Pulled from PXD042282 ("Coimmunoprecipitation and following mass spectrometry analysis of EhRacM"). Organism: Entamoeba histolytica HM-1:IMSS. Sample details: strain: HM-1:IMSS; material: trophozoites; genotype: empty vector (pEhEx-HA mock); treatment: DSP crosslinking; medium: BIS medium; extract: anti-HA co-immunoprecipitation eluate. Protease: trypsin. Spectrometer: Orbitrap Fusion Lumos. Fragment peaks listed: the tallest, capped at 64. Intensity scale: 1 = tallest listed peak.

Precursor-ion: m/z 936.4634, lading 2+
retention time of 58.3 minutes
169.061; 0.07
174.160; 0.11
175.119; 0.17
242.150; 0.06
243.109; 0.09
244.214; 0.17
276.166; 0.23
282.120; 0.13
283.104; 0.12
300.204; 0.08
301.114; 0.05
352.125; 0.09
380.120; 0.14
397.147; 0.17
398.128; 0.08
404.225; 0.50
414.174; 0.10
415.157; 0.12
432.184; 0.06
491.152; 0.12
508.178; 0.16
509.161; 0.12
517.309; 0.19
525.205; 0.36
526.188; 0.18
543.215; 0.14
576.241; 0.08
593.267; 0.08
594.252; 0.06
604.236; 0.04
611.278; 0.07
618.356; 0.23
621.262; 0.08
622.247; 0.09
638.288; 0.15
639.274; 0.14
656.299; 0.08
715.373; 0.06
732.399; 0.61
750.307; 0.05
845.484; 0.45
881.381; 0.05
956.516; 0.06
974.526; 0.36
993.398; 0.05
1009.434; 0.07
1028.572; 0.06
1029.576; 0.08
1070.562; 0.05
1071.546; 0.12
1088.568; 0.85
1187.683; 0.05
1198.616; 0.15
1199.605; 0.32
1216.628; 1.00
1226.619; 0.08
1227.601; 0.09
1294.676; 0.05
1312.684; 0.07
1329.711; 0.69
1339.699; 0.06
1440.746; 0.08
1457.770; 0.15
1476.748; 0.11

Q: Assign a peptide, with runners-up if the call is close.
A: EGNNQLQNEINTIQTR, confident

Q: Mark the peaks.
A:
b2-H2O	169.061
y1	175.119
internal-QL	242.150
internal-NQ	243.109
y2	276.166
b3-H2O	283.104
b3	301.114
b4-H2O	397.147
b4-NH3	398.128
y3	404.225
internal-GNNQ	414.174
b4	415.157
y4	517.309
b5-H2O	525.205
b5-NH3	526.188
b5	543.215
y5	618.356
b6-H2O	638.288
b6-NH3	639.274
b6	656.299
y6-NH3	715.373
y6	732.399
y7	845.484
b8-NH3	881.381
y8-H2O	956.516
y8	974.526
b9-H2O	1009.434
y9-H2O	1070.562
y9-NH3	1071.546
y9	1088.568
y10-H2O	1198.616
y10-NH3	1199.605
y10	1216.628
y11-NH3	1312.684
y11	1329.711
y12-NH3	1440.746
y12	1457.770

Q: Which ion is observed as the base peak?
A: m/z 1216.628 is y10: the last 10 residues (QNEINTIQTR), charge 1+.